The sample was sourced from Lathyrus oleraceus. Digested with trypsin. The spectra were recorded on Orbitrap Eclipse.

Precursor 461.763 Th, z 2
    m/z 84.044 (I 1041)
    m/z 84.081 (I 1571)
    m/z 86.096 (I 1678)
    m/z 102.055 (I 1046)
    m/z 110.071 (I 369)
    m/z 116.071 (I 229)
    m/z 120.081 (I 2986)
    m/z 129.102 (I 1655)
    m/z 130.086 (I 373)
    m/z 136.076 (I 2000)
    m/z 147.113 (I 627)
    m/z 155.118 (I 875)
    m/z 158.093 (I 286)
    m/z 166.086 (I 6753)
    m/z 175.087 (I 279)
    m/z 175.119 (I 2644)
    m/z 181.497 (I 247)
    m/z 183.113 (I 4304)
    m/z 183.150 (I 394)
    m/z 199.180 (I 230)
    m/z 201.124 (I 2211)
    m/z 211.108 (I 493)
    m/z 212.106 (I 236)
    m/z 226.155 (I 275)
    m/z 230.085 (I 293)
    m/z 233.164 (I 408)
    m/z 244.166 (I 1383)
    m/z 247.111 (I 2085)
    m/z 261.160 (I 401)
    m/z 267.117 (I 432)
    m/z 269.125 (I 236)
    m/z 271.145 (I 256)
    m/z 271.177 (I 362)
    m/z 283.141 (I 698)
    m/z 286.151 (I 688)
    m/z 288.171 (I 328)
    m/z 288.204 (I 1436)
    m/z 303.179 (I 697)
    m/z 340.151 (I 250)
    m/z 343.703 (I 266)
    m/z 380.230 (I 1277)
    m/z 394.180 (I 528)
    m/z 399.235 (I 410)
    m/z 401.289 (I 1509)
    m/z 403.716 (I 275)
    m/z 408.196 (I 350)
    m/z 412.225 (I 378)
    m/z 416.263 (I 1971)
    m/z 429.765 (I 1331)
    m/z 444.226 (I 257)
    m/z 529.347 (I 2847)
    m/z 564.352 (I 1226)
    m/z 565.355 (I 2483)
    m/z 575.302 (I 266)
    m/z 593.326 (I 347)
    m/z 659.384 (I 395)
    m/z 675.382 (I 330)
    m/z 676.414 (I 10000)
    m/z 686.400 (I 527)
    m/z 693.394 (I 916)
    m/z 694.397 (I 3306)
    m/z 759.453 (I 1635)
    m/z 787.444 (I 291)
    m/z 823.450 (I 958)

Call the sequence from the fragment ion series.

With a charge of 2+, the precursor at m/z 461.763 amounts to 921.511 Da as a neutral molecule.

y ions read from the C-terminal end; the starting point is water plus a proton (19.018):
y1 175.119: +156.101 = R
y2 303.179: +128.060 = Q
y3 416.263: +113.084 = L/I
y4 529.347: +113.084 = L/I
y5 676.414: +147.067 = F
y6 823.450: +147.036 = M(+15.99)
Last y ion to whole peptide (MH+): 99.07 = V

Starting from a proton (1.007), the b series reads from the N-terminus:
b2 247.111: +246.104 = a gap that could be M(+15.99) + V
b3 394.180: +147.069 = F

We match the spectrum to VM(ox)FLIQR, calculated mass 921.511 Da. The mass differences alone cannot distinguish L from I.

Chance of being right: 0.99
Labelled peaks: 84.04 imm. Q-NH3, 86.10 imm. L/I, 120.08 imm. F, 158.09 y1-NH3, 175.12 y1, 183.11 b2-CH4SO, 247.11 b2, 286.15 y2-NH3, 303.18 y2, 380.23 y6-CH4SO²⁺, 394.18 b3, 399.24 y3-NH3, 403.72 y6-NH3²⁺, 408.20 int. M(ox)FL, 412.23 y6²⁺, 416.26 y3, 429.77 precursor-CH4SO²⁺, 529.35 y4, 659.38 y5-NH3, 676.41 y5, 759.45 y6-CH4SO, 823.45 y6